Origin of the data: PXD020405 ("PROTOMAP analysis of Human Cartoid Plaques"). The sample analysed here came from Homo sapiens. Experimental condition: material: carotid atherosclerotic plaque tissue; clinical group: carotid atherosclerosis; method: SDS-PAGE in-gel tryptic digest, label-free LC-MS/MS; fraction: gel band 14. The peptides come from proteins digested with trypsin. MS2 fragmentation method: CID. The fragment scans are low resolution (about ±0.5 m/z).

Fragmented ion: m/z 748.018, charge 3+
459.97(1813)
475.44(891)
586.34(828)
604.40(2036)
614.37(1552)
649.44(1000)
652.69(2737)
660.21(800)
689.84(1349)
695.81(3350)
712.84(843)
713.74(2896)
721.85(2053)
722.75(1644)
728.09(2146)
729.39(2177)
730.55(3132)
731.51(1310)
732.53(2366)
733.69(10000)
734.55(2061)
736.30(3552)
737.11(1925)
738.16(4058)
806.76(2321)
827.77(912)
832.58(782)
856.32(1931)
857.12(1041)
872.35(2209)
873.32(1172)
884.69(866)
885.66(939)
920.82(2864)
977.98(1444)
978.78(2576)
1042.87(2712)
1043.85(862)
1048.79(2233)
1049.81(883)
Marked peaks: 475.44 = y4+; 604.40 = y5+ +E; 732.53 = y6+ +K; 459.97 = y8++ +SV; 649.44 = y11++ +YSE; 713.74 = y12++ +K; 806.76 = y13++ +E[Carbamidomethyl]; 856.32 = y14++ +V; 920.82 = y15++ +E; 977.98 = y16++ +D; 1042.87 = y17++ +E; 695.81 = y17+++; 884.69 = b15++; 1048.79 = b18++ +AQE; 586.34 = y5-H2O+
Hits:
1) GTEDEVE[Carbamidomethyl]KYSESVKEAQEK	possible, 45%
2) GTEDE[Carbamidomethyl]VEKYSESVKEAQEK	unlikely, 20%
3) GTED[Carbamidomethyl]EVEKYSESVKEAQEK	unlikely, 10%
4) GTEDEVEKYSE[Carbamidomethyl]SVKEAQEK	unlikely, 10%
Positional isomers that this scan does not fully resolve.
Precursor neutral mass: 2241.032 Da